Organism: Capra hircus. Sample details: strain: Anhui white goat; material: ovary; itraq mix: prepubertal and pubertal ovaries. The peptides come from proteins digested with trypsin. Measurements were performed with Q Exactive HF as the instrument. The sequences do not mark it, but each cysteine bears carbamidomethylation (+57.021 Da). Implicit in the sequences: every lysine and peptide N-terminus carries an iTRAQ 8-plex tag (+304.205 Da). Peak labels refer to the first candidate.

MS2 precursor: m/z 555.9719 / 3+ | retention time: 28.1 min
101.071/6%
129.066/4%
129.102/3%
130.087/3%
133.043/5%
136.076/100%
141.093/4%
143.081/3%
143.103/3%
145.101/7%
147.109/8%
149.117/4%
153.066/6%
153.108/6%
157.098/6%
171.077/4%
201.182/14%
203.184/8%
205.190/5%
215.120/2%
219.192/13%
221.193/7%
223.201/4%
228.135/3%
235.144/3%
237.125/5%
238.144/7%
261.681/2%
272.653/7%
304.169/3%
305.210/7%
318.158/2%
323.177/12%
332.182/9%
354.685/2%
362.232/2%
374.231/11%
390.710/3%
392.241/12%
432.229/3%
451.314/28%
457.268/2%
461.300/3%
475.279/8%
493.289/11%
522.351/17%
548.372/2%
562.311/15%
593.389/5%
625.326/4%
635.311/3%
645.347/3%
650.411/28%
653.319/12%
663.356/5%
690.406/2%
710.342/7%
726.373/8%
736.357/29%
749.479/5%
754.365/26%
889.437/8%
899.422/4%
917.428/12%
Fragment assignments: 451.31 -> y1 +K; 522.35 -> y2 +A; 261.68 -> y2²⁺; 593.39 -> y3 +A; 650.41 -> y4 +G; 749.48 -> y5 +V; 392.24 -> b1 +S; 493.29 -> b2 +T; 653.32 -> b3 +C; 754.37 -> b4 +T; 917.43 -> b5 +Y; 475.28 -> b2-H2O; 635.31 -> b3-H2O; 736.36 -> b4-H2O; 899.42 -> b5-H2O; 625.33 -> a3; 726.37 -> a4; 889.44 -> a5; 101.07 -> int. GA-CO; 129.07 -> int. GA; 129.10 -> int. VG-CO; 143.08 -> int. AA; 157.10 -> int. VG; 133.04 -> immonium C(cam); 136.08 -> immonium Y; 305.21 -> whole tag
Leading candidate: STCTYVGAAK (0.99)
Precursor mass error: -4.7 ppm | Bond coverage: 9 of 9 | Observed mass: 1664.894 Da